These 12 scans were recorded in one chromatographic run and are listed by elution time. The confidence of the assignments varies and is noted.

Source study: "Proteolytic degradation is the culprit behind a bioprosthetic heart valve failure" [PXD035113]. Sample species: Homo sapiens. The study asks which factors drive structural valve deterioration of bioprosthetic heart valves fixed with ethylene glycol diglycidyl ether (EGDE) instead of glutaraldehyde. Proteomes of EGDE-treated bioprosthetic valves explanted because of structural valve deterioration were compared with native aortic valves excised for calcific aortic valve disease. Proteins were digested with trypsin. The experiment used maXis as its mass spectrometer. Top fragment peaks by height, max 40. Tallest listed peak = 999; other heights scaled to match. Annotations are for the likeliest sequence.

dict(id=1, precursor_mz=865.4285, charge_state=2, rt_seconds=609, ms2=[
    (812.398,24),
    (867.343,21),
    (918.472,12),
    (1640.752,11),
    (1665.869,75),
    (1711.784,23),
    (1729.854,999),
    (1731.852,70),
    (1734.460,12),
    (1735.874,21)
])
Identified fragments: 1729.854: p | 812.398: b7 | 918.472: y8
Candidates:
* SEDRQPVP[Oxidation]GQQMTLK - 50%
* SEDRQPVPGQQM[Oxidation]TLK - 10%
Too few site-determining ions to place the modification firmly.

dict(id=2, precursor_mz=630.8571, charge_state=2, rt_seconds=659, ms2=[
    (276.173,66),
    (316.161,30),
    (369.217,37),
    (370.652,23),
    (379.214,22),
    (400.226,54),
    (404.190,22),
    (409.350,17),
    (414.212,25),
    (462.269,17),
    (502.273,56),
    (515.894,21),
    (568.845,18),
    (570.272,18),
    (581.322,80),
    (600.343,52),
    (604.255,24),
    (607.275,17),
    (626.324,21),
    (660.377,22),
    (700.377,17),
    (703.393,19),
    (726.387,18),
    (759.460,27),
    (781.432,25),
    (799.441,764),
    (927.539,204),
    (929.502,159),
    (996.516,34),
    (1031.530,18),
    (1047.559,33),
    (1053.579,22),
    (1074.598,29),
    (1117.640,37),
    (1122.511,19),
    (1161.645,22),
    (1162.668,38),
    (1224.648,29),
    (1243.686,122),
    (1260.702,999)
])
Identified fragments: 1260.702: p | 799.441: y7 | 927.539: y8 | 581.322: y10++ | 276.173: int FK | 502.273: y4 | 400.226: y7++ | 316.161: b3-H2O | 1074.598: y9 | 781.432: y7-H2O | 414.212: y3-NH3 | 1161.645: y10 | 660.377: b6 | 462.269: b4
Candidates:
* VSFKPTVAQQR - 99%

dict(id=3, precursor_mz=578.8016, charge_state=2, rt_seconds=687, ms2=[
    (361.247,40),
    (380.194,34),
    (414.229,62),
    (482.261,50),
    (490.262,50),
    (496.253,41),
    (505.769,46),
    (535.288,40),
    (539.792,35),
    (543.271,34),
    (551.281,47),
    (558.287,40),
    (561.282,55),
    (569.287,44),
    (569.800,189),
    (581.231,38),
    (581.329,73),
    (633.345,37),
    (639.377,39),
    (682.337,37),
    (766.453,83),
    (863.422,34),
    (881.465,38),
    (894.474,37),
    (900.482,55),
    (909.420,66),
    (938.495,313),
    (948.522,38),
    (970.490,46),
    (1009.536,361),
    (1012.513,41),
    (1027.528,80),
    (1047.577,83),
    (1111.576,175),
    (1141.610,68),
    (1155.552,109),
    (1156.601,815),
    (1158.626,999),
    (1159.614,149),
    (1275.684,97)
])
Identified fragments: 1156.601: p | 1009.536: y9 | 938.495: y8 | 569.800: p-H2O++ | 766.453: y6 | 581.329: y5 | 361.247: y3 | 881.465: y7
Candidates:
* FAGDK[Carbamidomethyl]GYLTK - 70%

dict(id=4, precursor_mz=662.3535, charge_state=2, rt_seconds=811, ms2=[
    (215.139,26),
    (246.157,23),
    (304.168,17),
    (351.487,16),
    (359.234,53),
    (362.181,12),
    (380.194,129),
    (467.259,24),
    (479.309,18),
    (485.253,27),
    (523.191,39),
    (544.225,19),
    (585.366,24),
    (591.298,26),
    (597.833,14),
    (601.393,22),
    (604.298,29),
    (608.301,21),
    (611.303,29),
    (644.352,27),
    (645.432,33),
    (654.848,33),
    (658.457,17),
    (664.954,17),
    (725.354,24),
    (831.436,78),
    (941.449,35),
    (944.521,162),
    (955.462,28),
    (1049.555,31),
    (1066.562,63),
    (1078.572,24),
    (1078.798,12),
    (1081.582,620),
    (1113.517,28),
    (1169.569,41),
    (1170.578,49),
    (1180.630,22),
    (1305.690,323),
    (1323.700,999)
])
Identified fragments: 1323.700: p | 1081.582: y9 | 944.521: y8 | 380.194: b3 | 831.436: y7 | 359.234: y3 | 215.139: a2 | 1078.572: b9 | 246.157: y2 | 608.301: b5 | 597.833: y10++ | 362.181: b3-H2O
Candidates:
* ELHLDNN[Deamidated]KLAR - 50%
* ELHLDN[Deamidated]NKLAR - 40%
Too few site-determining ions to place the modification firmly.

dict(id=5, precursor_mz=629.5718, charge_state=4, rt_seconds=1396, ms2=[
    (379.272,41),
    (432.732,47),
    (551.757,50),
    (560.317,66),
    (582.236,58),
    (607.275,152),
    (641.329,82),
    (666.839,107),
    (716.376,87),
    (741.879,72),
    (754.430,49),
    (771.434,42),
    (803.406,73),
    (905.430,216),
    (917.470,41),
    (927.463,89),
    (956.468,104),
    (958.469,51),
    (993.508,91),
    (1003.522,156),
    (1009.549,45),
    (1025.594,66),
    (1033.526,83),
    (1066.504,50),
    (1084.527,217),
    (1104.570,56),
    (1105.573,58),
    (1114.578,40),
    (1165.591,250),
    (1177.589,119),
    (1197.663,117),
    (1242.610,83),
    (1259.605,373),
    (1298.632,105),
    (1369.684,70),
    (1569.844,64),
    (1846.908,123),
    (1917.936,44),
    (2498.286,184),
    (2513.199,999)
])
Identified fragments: 1165.591: b10-H2O | 1084.527: b9 | 905.430: y8 | 666.839: y12++ | 1298.632: b11 | 716.376: y13++ | 1033.526: y9 | 741.879: b13++ | 1066.504: y19++
Candidates:
* RQVQSLT[Dehydrated]C[Carbamidomethyl]EVDALKGTNESLER - 15%
* RQVQSLTC[Carbamidomethyl]E[Dehydrated]VDALKGTNESLER - 15%
* RQVQS[Dehydrated]LTC[Carbamidomethyl]EVDALKGTNESLER - 10%
Too few site-determining ions to place the modification firmly.

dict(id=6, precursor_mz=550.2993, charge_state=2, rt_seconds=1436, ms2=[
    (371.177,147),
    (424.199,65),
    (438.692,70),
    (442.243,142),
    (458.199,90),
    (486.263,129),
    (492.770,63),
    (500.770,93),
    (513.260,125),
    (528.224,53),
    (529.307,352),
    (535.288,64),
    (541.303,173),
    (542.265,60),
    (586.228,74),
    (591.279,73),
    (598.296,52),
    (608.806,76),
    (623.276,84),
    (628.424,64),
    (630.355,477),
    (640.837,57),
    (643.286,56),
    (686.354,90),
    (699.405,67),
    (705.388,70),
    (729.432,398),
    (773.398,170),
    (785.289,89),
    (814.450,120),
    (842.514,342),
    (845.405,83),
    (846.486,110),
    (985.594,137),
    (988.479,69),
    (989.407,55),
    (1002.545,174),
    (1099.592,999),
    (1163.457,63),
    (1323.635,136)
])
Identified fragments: 1099.592: p | 630.355: y6 | 729.432: y7 | 529.307: y5 | 842.514: y8 | 1002.545: y9 | 541.303: p-H2O++ | 371.177: b3 | 492.770: y9-H2O++
Candidates:
* PC[Carbamidomethyl]LVTPVTGR - 99%

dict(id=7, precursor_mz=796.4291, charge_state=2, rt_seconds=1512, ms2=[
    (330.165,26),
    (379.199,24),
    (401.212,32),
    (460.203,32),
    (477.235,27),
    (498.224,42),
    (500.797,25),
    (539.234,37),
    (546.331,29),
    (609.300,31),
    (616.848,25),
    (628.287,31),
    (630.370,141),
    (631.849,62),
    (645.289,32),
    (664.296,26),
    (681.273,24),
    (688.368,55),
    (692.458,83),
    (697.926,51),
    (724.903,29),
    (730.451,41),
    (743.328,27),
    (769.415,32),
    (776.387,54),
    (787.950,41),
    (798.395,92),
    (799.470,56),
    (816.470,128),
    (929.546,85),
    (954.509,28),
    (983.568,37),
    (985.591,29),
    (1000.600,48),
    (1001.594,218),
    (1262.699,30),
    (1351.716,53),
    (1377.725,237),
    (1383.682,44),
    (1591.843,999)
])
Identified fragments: 1591.843: p | 1377.725: y13 | 630.370: y6 | 816.470: y8 | 929.546: y9 | 631.849: y12++ | 776.387: b7 | 1000.600: y10 | 983.568: y10-NH3 | 645.289: b6-H2O | 1262.699: y12 | 477.235: b4 | 330.165: b3 | 500.797: y10++
Candidates:
* TLDFDALSVGQR[Methyl]GAK - 80%
* TLDFDALSVGQRGAK[Methyl] - 5%
Too few site-determining ions to place the modification firmly.

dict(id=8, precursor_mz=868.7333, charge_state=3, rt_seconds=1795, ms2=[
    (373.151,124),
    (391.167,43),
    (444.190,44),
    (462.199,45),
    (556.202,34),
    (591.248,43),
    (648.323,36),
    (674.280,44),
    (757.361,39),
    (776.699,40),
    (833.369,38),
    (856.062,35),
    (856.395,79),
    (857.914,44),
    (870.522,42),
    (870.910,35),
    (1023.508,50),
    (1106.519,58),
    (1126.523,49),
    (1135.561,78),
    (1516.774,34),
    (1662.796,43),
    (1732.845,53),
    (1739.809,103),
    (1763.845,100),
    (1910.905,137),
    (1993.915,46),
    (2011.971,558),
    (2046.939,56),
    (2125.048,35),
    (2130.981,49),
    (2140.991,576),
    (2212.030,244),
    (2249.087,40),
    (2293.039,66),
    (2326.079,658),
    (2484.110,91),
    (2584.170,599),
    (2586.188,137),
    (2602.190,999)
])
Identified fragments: none
Candidates: unassigned

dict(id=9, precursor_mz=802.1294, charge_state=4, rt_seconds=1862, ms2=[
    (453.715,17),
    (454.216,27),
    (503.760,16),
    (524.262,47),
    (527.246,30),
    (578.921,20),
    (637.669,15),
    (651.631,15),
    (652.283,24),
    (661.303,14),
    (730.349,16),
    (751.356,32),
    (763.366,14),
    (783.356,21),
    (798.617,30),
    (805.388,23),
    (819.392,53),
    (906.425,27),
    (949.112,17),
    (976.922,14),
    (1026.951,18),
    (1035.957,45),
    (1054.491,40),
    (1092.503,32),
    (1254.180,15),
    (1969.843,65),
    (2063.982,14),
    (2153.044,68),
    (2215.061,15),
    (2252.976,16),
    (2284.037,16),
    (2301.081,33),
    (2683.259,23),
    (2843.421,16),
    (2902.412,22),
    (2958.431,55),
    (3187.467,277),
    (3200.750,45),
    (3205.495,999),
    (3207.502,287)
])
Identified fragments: 3205.495: p | 2153.044: b20 | 1969.843: y17 | 2958.431: y26 | 819.392: y6 | 524.262: y3 | 1035.957: y18++ | 1092.503: y19++ | 751.356: b6 | 527.246: y8++ | 906.425: y7 | 652.283: b5 | 1026.951: y18-H2O++ | 453.715: y7++ | 949.112: b26+++ | 730.349: y12++ | 976.922: y17-NH3++ | 2063.982: b19-H2O
Candidates:
* C[Carbamidomethyl]SPH[Carbamidomethyl]LVLSALTSDNHGATYAFSGTHYWR - 20%
* [Carbamidomethyl]-C[Carbamidomethyl]SPHLVLSALTSDNHGATYAFSGTHYWR - 15%
Too few site-determining ions to place the modification firmly.

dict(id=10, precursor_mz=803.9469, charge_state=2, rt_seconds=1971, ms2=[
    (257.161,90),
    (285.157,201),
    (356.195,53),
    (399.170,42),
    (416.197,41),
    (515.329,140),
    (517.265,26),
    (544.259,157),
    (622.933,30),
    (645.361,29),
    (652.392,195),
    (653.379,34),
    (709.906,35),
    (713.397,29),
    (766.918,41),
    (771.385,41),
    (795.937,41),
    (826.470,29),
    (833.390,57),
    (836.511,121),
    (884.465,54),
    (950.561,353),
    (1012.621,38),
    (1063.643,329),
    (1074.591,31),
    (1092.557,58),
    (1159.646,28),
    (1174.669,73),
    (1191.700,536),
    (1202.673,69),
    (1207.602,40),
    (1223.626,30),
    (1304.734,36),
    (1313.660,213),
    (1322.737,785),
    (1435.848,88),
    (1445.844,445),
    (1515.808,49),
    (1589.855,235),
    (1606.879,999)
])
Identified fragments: 1322.737: y11 | 1191.700: y10 | 950.561: y8 | 1063.643: y9 | 285.157: b2 | 652.392: y5 | 544.259: b4 | 515.329: y4 | 836.511: y7 | 257.161: a2 | 1435.848: y12 | 1174.669: y10-NH3 | 1092.557: b9 | 884.465: b7 | 356.195: int QLN | 399.170: b3-NH3 | 416.197: b3 | 771.385: b6 | 709.906: y12-NH3++
Candidates:
* [Carbamidomethyl]-NLMQLNLAHNILR - 85%

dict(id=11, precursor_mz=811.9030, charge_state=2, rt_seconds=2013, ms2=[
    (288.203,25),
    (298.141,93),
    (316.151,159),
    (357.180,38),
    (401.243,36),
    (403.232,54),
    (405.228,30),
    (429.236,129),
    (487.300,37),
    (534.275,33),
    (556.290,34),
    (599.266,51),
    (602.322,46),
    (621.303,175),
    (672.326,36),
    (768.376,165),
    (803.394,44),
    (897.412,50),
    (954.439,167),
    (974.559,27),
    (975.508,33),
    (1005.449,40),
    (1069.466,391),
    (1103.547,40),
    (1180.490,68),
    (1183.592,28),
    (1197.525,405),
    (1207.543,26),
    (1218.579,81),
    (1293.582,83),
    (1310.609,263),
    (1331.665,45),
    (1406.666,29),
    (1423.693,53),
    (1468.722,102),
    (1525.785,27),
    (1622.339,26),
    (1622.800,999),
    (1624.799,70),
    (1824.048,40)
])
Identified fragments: 1622.800: p | 1468.722: y12 | 1218.579: y10 | 602.322: y5 | 1331.665: y11 | 803.394: p-NH3++ | 1103.547: y9 | 487.300: y4 | 405.228: b4
Candidates:
* PGHLDEMQLDIQAR - 90%

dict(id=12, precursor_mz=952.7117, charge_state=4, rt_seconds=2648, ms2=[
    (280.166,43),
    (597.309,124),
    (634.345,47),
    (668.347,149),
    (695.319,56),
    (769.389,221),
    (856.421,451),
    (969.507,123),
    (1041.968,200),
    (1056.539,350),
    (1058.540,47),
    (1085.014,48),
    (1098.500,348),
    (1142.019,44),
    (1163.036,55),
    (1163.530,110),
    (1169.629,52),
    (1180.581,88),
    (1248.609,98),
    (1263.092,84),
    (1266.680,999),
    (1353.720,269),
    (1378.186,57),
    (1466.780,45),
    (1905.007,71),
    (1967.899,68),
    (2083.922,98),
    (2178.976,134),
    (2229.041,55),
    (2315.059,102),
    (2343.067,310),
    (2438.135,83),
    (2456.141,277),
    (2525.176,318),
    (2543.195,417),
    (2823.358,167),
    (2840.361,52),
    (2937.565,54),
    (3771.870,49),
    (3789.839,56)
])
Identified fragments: none
Candidates: none found